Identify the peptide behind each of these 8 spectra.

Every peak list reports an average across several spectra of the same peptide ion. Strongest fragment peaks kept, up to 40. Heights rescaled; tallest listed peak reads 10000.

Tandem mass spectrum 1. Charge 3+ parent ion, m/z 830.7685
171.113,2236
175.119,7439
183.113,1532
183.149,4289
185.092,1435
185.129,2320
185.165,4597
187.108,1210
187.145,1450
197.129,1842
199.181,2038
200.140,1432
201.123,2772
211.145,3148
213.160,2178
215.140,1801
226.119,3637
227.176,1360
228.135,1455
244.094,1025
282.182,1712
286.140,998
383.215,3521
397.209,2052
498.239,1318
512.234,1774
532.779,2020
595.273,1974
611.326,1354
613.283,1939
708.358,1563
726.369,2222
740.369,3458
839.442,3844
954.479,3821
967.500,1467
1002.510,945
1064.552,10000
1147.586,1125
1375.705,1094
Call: IVPLADDTILDLM[Oxidation]PQVEIDAHR
Match probability: 90%
Modifications: oxidation on M13
Elemental formula: C109H180N28O36S
Source protein: Probable pyruvate-flavodoxin oxidoreductase (ydbK, P52647)
Assigned peaks:
171.113,2236 "?"
175.119,7439 "y1"
183.113,1532 "?"
183.149,4289 "int(PL-28)"
185.092,1435 "?"
185.129,2320 "int(LA)"
185.165,4597 "a2"
187.108,1210 "?"
187.145,1450 "int(TI-28)"
197.129,1842 "int(VP)"
199.181,2038 "int(IL-28)"
200.140,1432 "int(QV-28)"
201.123,2772 "?"
211.145,3148 "int(PL)"
213.160,2178 "b2"
215.140,1801 "int(TI)"
226.119,3637 "int(PQ)"
227.176,1360 "int(IL)"
228.135,1455 "int(QV)"
244.094,1025 "?"
282.182,1712 "int(PLA)"
286.140,998 "?"
383.215,3521 "y3"
397.209,2052 "int(PLAD)"
498.239,1318 "y4"
512.234,1774 "int(PLADD)"
532.779,2020 "y9^2+"
595.273,1974 "?"
611.326,1354 "y5"
613.283,1939 "int(PLADDT)"
708.358,1563 "?"
726.369,2222 "?"
740.369,3458 "y6"
839.442,3844 "y7"
954.479,3821 "?"
967.500,1467 "y8"
1002.510,945 "?"
1064.552,10000 "y9"
1147.586,1125 "y10-64"
1375.705,1094 "y12-64"

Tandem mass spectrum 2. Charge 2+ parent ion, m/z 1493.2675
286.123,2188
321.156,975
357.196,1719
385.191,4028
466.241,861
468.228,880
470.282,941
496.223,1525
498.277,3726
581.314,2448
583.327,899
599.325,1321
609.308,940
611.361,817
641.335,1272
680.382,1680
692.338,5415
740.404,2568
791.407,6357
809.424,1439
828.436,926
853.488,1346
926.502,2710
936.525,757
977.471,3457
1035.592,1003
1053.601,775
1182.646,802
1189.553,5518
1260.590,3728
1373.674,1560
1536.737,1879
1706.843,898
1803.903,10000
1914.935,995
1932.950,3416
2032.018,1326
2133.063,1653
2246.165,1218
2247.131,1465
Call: ILEPGMVLTVEPGLYIAPDADVPEQYR
Match probability: 99%
Modifications: none
Elemental formula: C136H213N31O42S
Assigned peaks:
286.123,2188 "int(PGM)"
321.156,975 "y2-17"
357.196,1719 "?"
385.191,4028 "int(PGMV)"
466.241,861 "y3"
468.228,880 "?"
470.282,941 "?"
496.223,1525 "?"
498.277,3726 "int(PGMVL)"
581.314,2448 "?"
583.327,899 "?"
599.325,1321 "int(PGMVLT)"
609.308,940 "?"
611.361,817 "?"
641.335,1272 "b6"
680.382,1680 "?"
692.338,5415 "y5"
740.404,2568 "b7"
791.407,6357 "y6"
809.424,1439 "?"
828.436,926 "?"
853.488,1346 "b8"
926.502,2710 "?"
936.525,757 "b9-18"
977.471,3457 "y8"
1035.592,1003 "b10-18"
1053.601,775 "b10"
1182.646,802 "b11"
1189.553,5518 "y10"
1260.590,3728 "y11"
1373.674,1560 "y12"
1536.737,1879 "y13"
1706.843,898 "y15"
1803.903,10000 "y16"
1914.935,995 "y17-18"
1932.950,3416 "y17"
2032.018,1326 "y18"
2133.063,1653 "y19"
2246.165,1218 "?"
2247.131,1465 "?"

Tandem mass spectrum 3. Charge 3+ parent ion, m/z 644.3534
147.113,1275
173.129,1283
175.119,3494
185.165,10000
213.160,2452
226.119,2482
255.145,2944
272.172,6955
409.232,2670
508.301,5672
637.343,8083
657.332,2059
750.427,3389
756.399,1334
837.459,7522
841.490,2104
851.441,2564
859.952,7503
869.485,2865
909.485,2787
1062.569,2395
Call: IVNKREEPQSIEVHPR
Match probability: 99%
Modifications: none
Elemental formula: C83H139N27O26
Source protein: HTH-type transcriptional repressor PurR (purR, P0ACP7)
Assigned peaks:
147.113,1275 "?"
173.129,1283 "?"
175.119,3494 "y1"
185.165,10000 "a2"
213.160,2452 "b2"
226.119,2482 "int(PQ)"
255.145,2944 "y2-17"
272.172,6955 "y2"
409.232,2670 "y3"
508.301,5672 "y4"
637.343,8083 "y5"
657.332,2059 "?"
750.427,3389 "y6"
756.399,1334 "?"
837.459,7522 "y7"
841.490,2104 "a7"
851.441,2564 "?"
859.952,7503 "y14^2+"
869.485,2865 "b7"
909.485,2787 "y15^2+"
1062.569,2395 "y9"

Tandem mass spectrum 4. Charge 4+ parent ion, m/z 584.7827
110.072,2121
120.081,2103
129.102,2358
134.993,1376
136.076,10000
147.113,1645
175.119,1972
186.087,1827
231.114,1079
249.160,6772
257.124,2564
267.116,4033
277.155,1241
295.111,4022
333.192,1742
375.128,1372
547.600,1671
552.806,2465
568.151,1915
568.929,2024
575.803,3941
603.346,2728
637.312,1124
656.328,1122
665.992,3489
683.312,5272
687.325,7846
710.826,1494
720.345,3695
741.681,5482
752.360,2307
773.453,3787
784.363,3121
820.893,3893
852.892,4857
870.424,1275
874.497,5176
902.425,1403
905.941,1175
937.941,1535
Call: IYGQAVHFVNTRDDM[Oxidation]PEATR
Match probability: 90%
Modifications: oxidation on M15
Elemental formula: C100H154N30O33S
Source protein: LPS-assembly protein LptD (lptD, P31554)
Assigned peaks:
110.072,2121 "imm(H)"
120.081,2103 "imm(F)"
129.102,2358 "?"
134.993,1376 "?"
136.076,10000 "imm(Y)"
147.113,1645 "?"
175.119,1972 "y1"
186.087,1827 "int(GQ)"
231.114,1079 "?"
249.160,6772 "a2"
257.124,2564 "int(GQA)"
267.116,4033 "?"
277.155,1241 "b2"
295.111,4022 "?"
333.192,1742 "?"
375.128,1372 "?"
547.600,1671 "?"
552.806,2465 "?"
568.151,1915 "?"
568.929,2024 "y14^3+"
575.803,3941 "?"
603.346,2728 "?"
637.312,1124 "?"
656.328,1122 "y6-64"
665.992,3489 "?"
683.312,5272 "?"
687.325,7846 "y18^3+"
710.826,1494 "y12^2+"
720.345,3695 "?"
741.681,5482 "y19^3+"
752.360,2307 "y13-64^2+"
773.453,3787 "?"
784.363,3121 "y13^2+"
820.893,3893 "y14-64^2+"
852.892,4857 "y14^2+"
870.424,1275 "y15-64^2+"
874.497,5176 "?"
902.425,1403 "y15^2+"
905.941,1175 "y16-64^2+"
937.941,1535 "y16^2+"

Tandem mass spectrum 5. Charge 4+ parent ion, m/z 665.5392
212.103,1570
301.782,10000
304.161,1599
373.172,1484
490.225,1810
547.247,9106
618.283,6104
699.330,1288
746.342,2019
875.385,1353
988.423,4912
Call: KDEPTQSSDPGSQPNSEEQAGGEER
Match probability: 90%
Modifications: none
Elemental formula: C104H163N33O49
Source protein: ATP-dependent Clp protease ATP-binding subunit ClpA (clpA, P0ABH9)
Assigned peaks:
212.103,1570 "int(PN)"
301.782,10000 "?"
304.161,1599 "y2"
373.172,1484 "b3"
490.225,1810 "y4"
547.247,9106 "y5"
618.283,6104 "y6"
699.330,1288 "b6"
746.342,2019 "y7"
875.385,1353 "y8"
988.423,4912 "b9"

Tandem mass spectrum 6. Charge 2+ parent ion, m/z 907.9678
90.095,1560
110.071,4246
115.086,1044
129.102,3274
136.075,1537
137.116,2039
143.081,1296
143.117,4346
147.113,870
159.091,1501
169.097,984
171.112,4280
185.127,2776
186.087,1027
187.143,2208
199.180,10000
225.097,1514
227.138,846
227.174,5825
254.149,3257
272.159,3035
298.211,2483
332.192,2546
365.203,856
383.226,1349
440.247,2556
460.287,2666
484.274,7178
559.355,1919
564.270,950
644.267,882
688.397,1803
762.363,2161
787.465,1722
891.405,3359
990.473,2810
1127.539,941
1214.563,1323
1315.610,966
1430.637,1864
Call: IIAADN[Deamidated]GDAWVEVKGQK
Match probability: 99%
Modifications: deamidation on N6
Elemental formula: C80H127N21O27
Source protein: Chaperone protein DnaK (dnaK, P0A6Y8)
Assigned peaks:
90.095,1560 "?"
110.071,4246 "?"
115.086,1044 "int(AA-28)"
129.102,3274 "y1-18"
136.075,1537 "?"
137.116,2039 "?"
143.081,1296 "int(AA)"
143.117,4346 "?"
147.113,870 "y1"
159.091,1501 "imm(W)"
169.097,984 "?"
171.112,4280 "?"
185.127,2776 "int(IA)"
186.087,1027 "int(GQ)"
187.143,2208 "?"
199.180,10000 "a2"
225.097,1514 "?"
227.138,846 "?"
227.174,5825 "b2"
254.149,3257 "?"
272.159,3035 "?"
298.211,2483 "b3"
332.192,2546 "y3"
365.203,856 "?"
383.226,1349 "?"
440.247,2556 "?"
460.287,2666 "y4"
484.274,7178 "b5"
559.355,1919 "y5"
564.270,950 "?"
644.267,882 "?"
688.397,1803 "y6"
762.363,2161 "b15-17^2+"
787.465,1722 "y7"
891.405,3359 "?"
990.473,2810 "?"
1127.539,941 "b11"
1214.563,1323 "?"
1315.610,966 "?"
1430.637,1864 "?"

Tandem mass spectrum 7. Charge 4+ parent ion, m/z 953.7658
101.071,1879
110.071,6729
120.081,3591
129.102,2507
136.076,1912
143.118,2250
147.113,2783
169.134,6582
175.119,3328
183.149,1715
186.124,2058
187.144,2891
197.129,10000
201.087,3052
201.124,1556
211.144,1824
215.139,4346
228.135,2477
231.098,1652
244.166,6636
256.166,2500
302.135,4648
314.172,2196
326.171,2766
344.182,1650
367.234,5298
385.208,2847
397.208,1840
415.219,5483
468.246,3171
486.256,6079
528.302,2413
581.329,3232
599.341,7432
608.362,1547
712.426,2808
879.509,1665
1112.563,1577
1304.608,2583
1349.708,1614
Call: ITEALAIPVIGIGAGNVTDGQILVM[Oxidation]HDAFGITGGHIPK
Match probability: 90%
Modifications: oxidation on M25
Elemental formula: C171H279N45O51S
Source protein: 3-methyl-2-oxobutanoate hydroxymethyltransferase (panB, P31057)
Assigned peaks:
101.071,1879 "imm(Q)"
110.071,6729 "imm(H)"
120.081,3591 "imm(F)"
129.102,2507 "y1-18"
136.076,1912 "?"
143.118,2250 "?"
147.113,2783 "y1"
169.134,6582 "?"
175.119,3328 "?"
183.149,1715 "int(IP-28)"
186.124,2058 "?"
187.144,2891 "a2"
197.129,10000 "b2-18"
201.087,3052 "int(EA)"
201.124,1556 "int(VT)"
211.144,1824 "int(IP)"
215.139,4346 "b2"
228.135,2477 "int(GIG)"
231.098,1652 "int(TE)"
244.166,6636 "y2"
256.166,2500 "int(ALA)"
302.135,4648 "int(TEA)"
314.172,2196 "int(EAL)"
326.171,2766 "b3-18"
344.182,1650 "b3"
367.234,5298 "int(PVIG)"
385.208,2847 "int(EALA)"
397.208,1840 "b4-18"
415.219,5483 "b4"
468.246,3171 "?"
486.256,6079 "?"
528.302,2413 "b5"
581.329,3232 "b6-18"
599.341,7432 "b6"
608.362,1547 "?"
712.426,2808 "b7"
879.509,1665 "y9"
1112.563,1577 "?"
1304.608,2583 "?"
1349.708,1614 "y13"

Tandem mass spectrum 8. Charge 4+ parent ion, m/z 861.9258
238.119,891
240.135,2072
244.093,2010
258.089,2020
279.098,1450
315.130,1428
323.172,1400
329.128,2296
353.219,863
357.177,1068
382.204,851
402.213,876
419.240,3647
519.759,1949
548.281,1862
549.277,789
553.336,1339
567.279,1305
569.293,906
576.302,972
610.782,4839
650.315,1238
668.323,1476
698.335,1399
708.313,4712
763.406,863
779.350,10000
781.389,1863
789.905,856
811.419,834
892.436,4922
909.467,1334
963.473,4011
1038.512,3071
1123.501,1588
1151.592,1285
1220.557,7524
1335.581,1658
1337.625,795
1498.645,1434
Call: IVPAATPETLQEIADQLGVYDPC[Carbamidomethyl]AIAC[Carbamidomethyl]EPFR
Match probability: 90%
Modifications: carbamidomethylation on C23 and carbamidomethylation on C27
Elemental formula: C152H238N38O49S2
Source protein: D-mannonate oxidoreductase (uxuB, P39160)
Assigned peaks:
238.119,891 "?"
240.135,2072 "int(PAA)"
244.093,2010 "int(DQ)"
258.089,2020 "int(PC[Carbamidomethyl])"
279.098,1450 "int(YD)"
315.130,1428 "int(ADQ)"
323.172,1400 "?"
329.128,2296 "int(PC[Carbamidomethyl]A)"
353.219,863 "?"
357.177,1068 "int(DQL)"
382.204,851 "?"
402.213,876 "y3-17"
419.240,3647 "y3"
519.759,1949 "?"
548.281,1862 "y4"
549.277,789 "y4 isotope"
553.336,1339 "b6"
567.279,1305 "int(PAATPE)"
569.293,906 "int(PETLQ)"
576.302,972 "?"
610.782,4839 "y10^2+"
650.315,1238 "?"
668.323,1476 "?"
698.335,1399 "int(PETLQE)"
708.313,4712 "y5"
763.406,863 "?"
779.350,10000 "y6"
781.389,1863 "?"
789.905,856 "?"
811.419,834 "?"
892.436,4922 "y7"
909.467,1334 "?"
963.473,4011 "y8"
1038.512,3071 "?"
1123.501,1588 "y9"
1151.592,1285 "?"
1220.557,7524 "y10"
1335.581,1658 "y11"
1337.625,795 "?"
1498.645,1434 "y12"

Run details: The sample material stems from Escherichia coli. For these spectra the fragmentation method was HCD.